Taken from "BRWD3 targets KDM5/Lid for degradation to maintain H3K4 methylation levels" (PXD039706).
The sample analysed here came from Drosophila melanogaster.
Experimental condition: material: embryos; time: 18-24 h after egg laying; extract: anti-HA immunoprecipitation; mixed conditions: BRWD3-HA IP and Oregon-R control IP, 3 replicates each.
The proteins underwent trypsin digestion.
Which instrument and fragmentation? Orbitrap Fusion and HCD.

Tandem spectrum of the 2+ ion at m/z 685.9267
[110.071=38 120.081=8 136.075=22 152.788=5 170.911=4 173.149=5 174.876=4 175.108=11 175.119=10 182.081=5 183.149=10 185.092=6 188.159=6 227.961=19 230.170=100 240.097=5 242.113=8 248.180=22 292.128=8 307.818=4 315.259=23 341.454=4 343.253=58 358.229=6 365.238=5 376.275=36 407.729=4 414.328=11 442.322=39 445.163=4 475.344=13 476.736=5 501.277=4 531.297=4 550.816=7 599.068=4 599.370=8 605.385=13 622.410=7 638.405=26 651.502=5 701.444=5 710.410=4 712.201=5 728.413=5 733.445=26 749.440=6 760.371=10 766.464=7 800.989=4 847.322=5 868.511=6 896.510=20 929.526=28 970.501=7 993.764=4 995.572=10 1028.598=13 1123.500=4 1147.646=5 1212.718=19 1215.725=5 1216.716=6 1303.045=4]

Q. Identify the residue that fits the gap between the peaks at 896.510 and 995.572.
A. A residue mass of 99.068, that of valine (V), matches the observed gap of 99.062.

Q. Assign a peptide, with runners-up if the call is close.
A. [+229.1629]-LVYQYVK[+229.1629] (prob. 99%)

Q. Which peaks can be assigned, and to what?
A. 376.28 y1 | 475.34 y2 | 638.41 y3 | 766.46 y4 | 929.53 y5 | 1028.60 y6 | 343.25 b1 | 442.32 b2 | 605.39 b3 | 733.45 b4 | 896.51 b5 | 995.57 b6 | 749.44 y4-NH3 | 315.26 a1 | 414.33 a2 | 868.51 a5 | 292.13 int(YQ) | 136.08 immonium Y | 230.17 intact tag

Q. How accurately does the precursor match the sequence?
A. Theoretical m/z = 685.9260, thus error = +1.0 ppm.